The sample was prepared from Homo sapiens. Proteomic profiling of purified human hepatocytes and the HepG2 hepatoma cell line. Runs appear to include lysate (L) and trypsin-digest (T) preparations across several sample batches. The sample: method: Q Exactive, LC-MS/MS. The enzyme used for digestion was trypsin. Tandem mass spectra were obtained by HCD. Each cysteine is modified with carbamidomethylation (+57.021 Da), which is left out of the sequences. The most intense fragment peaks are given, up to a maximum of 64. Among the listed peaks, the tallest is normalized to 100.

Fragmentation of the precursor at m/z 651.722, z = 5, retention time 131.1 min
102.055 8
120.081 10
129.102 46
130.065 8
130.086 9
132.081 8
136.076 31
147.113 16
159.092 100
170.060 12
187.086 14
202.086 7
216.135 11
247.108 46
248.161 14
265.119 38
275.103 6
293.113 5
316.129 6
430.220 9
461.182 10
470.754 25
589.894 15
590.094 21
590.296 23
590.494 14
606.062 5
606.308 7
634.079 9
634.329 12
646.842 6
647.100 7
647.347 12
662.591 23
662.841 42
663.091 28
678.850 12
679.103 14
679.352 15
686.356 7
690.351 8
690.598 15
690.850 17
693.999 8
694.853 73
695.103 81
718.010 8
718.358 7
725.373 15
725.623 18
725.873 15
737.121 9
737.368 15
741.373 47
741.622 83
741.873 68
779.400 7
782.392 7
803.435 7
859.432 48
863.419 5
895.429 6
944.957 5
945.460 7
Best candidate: EYWENLRIASGRPYNPSM(+15.99)SKPDGWGVTK
Confidence in the match: tentative, 60%
Measured neutral mass: 3253.574 Da
Fragment matches: 102.055 (a1), 129.102 (y1-H2O), 130.086 (y1-NH3), 136.076 (immonium Y), 147.113 (y1), 159.092 (immonium W), 248.161 (y2), 265.119 (a2), 275.103 (b2-H2O), 293.113 (b2), 430.220 (y8++), 461.182 (b3-H2O), 647.347 (y6), 693.999 (y19+++), 859.432 (y8)